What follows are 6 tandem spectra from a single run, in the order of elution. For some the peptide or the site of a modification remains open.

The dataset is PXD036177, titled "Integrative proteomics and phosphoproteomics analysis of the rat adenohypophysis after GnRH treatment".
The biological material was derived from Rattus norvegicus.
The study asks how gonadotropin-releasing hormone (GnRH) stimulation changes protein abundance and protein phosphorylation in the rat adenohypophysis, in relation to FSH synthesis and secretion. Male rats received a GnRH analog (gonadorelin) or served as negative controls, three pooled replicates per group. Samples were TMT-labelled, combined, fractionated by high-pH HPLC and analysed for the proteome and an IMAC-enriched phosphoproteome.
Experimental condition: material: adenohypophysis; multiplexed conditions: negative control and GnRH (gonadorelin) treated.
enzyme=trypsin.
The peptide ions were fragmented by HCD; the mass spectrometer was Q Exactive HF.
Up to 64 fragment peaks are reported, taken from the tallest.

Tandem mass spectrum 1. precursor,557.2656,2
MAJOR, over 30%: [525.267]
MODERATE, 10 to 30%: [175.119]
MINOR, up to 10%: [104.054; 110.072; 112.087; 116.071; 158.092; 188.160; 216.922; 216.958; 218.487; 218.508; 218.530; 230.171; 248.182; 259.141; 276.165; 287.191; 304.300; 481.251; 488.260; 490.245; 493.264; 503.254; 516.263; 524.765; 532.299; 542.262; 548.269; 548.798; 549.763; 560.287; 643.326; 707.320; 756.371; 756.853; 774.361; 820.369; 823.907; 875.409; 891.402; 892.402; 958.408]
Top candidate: [TMT6plex]-GSGEM[Oxidation]MTR
Certainty: 80%
Fragment annotation: 104.054 Imm-M, 112.087 Imm-R-NH3, 158.092 y1-NH3, 175.119 y1, 230.171 intact tag, 259.141 y2-NH3, 276.165 y2, 287.191 b1, 490.245 y4-CH4SO, 525.267 parent-CH4SO 2+, 548.269 parent-H2O 2+, 560.287 b4, 643.326 b5-CH4SO, 707.320 b5, 774.361 b6-CH4SO, 875.409 b7-CH4SO

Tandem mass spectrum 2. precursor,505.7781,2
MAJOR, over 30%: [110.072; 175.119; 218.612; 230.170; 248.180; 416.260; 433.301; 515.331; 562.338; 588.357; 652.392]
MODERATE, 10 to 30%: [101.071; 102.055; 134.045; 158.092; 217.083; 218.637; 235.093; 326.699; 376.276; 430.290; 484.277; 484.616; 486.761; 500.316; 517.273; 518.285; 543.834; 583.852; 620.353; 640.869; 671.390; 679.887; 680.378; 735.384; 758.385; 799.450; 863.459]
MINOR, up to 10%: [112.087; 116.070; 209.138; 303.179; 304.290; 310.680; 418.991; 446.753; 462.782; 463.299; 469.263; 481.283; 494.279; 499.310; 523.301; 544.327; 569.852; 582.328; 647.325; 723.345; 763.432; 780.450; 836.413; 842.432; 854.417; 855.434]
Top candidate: unknown
Part of the spectrum fits: [TMT6plex]-TVSAM[Oxidation]QHVLQR (3+), giving 175.119 y1, 303.179 y2, 416.260 y3, 430.290 b2, 515.331 y4, 588.357 b4, 652.392 y5, 780.450 y6

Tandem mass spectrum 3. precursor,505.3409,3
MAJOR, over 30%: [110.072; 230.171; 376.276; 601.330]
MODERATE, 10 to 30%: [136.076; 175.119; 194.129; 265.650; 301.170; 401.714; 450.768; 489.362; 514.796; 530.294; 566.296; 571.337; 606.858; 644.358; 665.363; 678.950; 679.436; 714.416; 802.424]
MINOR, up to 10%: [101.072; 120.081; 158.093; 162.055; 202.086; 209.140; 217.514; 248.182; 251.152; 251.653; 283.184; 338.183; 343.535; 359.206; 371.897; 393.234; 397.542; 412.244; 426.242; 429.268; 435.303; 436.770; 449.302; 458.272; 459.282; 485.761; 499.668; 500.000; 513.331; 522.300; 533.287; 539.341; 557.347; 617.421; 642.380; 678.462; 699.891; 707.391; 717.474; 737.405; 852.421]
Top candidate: [TMT6plex]-K[TMT6plex]NPVQLK[TMT6plex]
Certainty: 40%
Fragment annotation: 101.072 Imm-Q, 230.171 intact tag, 376.276 y1, 449.302 b4 2+, 489.362 y2, 499.668 parent-NH3 3+, 500.000 parent-NH3 3+ isotope, 513.331 b5 2+, 617.421 y3
Looks chimeric with: [TMT6plex]-YHAIHVDIYR (3+), giving 175.119 y1, 338.183 y2, 530.294 b2, 566.296 y4, 601.330 b3, 665.363 y5, 714.416 b4, 802.424 y6

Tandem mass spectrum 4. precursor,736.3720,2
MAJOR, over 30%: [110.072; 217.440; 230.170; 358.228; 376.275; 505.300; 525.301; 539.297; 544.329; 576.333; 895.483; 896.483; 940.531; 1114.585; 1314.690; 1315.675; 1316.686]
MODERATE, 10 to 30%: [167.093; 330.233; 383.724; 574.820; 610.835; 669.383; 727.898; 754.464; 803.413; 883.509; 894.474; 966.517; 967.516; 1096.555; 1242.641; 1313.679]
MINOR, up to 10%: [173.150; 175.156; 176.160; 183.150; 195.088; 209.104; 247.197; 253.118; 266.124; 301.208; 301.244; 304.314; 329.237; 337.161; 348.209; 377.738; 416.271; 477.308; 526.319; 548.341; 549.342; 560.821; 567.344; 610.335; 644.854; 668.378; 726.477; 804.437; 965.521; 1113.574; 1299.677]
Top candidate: unassigned

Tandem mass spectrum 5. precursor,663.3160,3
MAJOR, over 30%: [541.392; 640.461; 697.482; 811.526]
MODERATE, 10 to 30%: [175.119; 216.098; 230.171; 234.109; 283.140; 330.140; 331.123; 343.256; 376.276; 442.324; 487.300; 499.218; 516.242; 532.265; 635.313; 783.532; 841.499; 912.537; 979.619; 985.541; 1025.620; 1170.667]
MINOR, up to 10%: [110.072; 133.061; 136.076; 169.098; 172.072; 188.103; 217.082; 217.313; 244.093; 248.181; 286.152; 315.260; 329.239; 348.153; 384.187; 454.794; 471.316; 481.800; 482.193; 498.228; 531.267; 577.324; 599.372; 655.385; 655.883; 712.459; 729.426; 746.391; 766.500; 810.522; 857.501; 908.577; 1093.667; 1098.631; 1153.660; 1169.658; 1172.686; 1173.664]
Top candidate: no peptide assigned

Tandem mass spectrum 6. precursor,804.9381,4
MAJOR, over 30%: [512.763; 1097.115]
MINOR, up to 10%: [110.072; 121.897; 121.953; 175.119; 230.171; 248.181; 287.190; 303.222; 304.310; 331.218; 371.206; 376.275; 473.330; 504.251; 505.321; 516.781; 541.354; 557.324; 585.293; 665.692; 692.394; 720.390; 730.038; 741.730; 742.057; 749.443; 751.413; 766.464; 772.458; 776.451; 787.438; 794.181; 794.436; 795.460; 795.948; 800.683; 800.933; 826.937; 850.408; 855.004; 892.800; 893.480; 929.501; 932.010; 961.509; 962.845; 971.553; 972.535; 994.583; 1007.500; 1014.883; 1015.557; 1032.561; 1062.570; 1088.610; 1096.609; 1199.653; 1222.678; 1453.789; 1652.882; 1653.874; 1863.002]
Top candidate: [TMT6plex]-TPLPQIDLDK[TMT6plex]ELQQDPGERPSPER
Certainty: 90%
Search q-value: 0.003
Fragment annotation: 175.119 y1, 230.171 intact tag, 303.222 a1, 331.218 b1, 371.206 y6 2+, 504.251 y9-NH3 2+, 512.763 y9 2+, 541.354 b3, 585.293 y5, 665.692 y15 3+, 741.730 y17 3+, 749.443 b5-NH3, 766.464 b5, 800.683 parent-NH3 4+, 800.933 parent-NH3 4+ isotope, 855.004 b11 2+, 892.800 y21 3+, 962.845 y23 3+, 994.583 b7, 1007.500 y9-NH3, 1014.883 b23 3+, 1088.610 b15-NH3 2+, 1097.115 b15 2+, 1222.678 b9